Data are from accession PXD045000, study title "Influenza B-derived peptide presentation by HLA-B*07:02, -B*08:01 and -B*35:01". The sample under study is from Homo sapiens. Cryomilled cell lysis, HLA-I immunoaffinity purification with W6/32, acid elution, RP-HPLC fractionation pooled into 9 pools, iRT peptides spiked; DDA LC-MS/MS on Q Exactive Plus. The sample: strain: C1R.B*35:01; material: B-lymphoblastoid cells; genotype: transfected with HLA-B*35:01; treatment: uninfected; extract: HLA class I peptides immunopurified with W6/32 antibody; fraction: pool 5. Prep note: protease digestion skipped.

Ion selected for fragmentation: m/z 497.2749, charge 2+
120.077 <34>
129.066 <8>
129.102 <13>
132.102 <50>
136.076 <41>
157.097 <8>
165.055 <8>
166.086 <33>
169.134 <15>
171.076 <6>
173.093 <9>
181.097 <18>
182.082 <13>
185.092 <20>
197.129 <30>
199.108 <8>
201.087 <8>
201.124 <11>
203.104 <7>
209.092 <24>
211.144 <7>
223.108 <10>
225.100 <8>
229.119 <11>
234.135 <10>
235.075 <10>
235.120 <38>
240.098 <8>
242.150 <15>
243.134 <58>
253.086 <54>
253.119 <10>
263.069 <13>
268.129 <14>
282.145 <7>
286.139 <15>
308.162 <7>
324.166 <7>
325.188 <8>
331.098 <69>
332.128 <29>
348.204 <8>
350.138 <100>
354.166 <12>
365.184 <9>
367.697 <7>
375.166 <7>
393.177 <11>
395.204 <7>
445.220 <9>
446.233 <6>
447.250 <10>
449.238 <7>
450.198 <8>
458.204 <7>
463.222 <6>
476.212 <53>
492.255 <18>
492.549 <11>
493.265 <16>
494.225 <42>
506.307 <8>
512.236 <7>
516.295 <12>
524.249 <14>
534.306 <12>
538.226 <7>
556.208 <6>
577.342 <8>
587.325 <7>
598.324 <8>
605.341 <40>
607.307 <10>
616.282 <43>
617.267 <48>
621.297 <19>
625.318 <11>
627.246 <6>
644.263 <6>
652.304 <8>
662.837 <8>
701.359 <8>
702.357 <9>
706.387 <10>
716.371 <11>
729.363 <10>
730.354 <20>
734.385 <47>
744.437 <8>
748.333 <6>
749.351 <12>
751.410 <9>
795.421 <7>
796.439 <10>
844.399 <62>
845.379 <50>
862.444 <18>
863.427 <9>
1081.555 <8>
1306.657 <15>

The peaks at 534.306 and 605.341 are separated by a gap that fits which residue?
The difference is 71.035, which corresponds to alanine (A), residue mass 71.037.

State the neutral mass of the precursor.
That works out to 992.535 Da: (m/z − 1.00728) × 2.

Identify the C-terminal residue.
Leucine or isoleucine, written L/I.

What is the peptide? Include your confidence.
  LPHSVAEQL (99%)

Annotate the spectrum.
{"y1": 132.102, "b2": 211.144, "y2-H2O": 242.150, "y2-NH3": 243.134, "b3": 348.204, "b7++": 367.697, "a5": 506.307, "b5-H2O": 516.295, "b5": 534.306, "b6-H2O": 587.325, "b6": 605.341, "a7": 706.387, "b7-H2O": 716.371, "b7": 734.385, "b8": 862.444, "y8-NH3": 863.427}

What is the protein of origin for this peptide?
Atrial natriuretic peptide receptor 1 (NPR1, P16066), residues 853 to 861; number of other genes with the same peptide: 1.

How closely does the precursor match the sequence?
The m/z calculates to 497.2718, so the error is +6.2 ppm.

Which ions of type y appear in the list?
y1.